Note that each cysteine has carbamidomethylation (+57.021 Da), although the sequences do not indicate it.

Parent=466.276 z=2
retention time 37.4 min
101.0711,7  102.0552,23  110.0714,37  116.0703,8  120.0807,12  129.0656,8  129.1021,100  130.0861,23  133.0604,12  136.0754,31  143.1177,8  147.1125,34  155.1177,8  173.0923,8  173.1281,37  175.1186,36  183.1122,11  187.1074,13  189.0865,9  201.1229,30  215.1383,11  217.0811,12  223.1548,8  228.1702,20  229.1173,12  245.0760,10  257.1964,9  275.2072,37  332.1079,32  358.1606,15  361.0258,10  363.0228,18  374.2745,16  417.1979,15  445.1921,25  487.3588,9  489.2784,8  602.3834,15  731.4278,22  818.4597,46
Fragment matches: 147.1125 y_1 +K, 275.2072 y_2 +K, 374.2745 y_3 +V, 487.3588 y_4 +I, 602.3834 y_5 +D, 731.4278 y_6 +E, 818.4597 y_7 +S, 201.1229 b_2 +LS, 445.1921 b_4 +ED, 129.1021 y_1-H2O, 130.0861 y_1-NH3, 257.1964 y_2-H2O, 183.1122 b_2-H2O, 173.1281 a_2, 417.1979 a_4, 332.1079 internal SED, 358.1606 internal EDI, 102.0552 immonium E
Proposed peptide: LSEDIVKK
Certainty: high
Calculated mass: 930.5386 Da | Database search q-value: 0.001 | Stretches of unproven order: none

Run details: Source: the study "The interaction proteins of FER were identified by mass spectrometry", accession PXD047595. organism=Arabidopsis thaliana. The proteins had been digested by trypsin. These are HCD spectra acquired on Q Exactive Plus.